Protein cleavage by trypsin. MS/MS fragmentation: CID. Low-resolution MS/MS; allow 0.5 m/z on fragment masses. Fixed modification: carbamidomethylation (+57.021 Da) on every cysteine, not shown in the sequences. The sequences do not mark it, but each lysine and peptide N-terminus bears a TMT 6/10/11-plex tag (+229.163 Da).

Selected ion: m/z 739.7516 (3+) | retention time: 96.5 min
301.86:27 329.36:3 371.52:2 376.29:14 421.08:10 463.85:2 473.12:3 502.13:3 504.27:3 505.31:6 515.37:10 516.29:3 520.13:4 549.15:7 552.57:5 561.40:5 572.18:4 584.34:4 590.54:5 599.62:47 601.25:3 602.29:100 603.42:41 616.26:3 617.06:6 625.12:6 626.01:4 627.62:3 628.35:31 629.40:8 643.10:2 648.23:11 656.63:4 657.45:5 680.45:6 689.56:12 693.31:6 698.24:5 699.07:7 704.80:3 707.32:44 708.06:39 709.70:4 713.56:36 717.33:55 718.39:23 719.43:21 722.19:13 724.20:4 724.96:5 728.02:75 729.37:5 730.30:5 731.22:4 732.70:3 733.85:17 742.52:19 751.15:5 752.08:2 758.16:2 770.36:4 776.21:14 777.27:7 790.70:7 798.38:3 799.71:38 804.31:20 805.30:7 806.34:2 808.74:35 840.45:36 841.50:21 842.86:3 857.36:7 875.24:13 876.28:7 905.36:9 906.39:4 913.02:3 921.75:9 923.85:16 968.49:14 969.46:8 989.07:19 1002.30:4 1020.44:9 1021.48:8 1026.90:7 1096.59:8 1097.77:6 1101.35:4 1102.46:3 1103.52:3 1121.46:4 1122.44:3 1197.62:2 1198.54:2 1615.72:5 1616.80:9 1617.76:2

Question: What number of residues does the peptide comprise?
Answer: 16 amino acid residues.

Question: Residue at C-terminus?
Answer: Lysine (K).

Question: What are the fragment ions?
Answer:
ion	m/z
y3++	301.86
y1	376.29
y2	505.31
b3	515.37
b3 isotope	516.29
y8++	561.40
y3-H2O	584.34
b9++	599.62
y3	602.29
y3 isotope	603.42
b4	628.35
b4 isotope	629.40
y10++	689.56
b11++	707.32
y4	717.33
y4 isotope	718.39
precursor-H2O+++	733.85
b13-H2O++	799.71
y5	804.31
y5 isotope	805.30
b13++	808.74
b6	840.45
b6 isotope	841.50
y6	905.36
y6 isotope	906.39
b15++	921.75
b7	968.49
b7 isotope	969.46
y7	1020.44
b8	1096.59
b8 isotope	1097.77
y8-H2O	1103.52
y8	1121.46
y8 isotope	1122.44
b9	1197.62
b13	1615.72

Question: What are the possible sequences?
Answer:
1. VSVLIVQQTDTSDPEK (prob. 99%)

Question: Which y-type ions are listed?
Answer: y1, y2, y3, y4, y5, y6, y7, y8 and y10.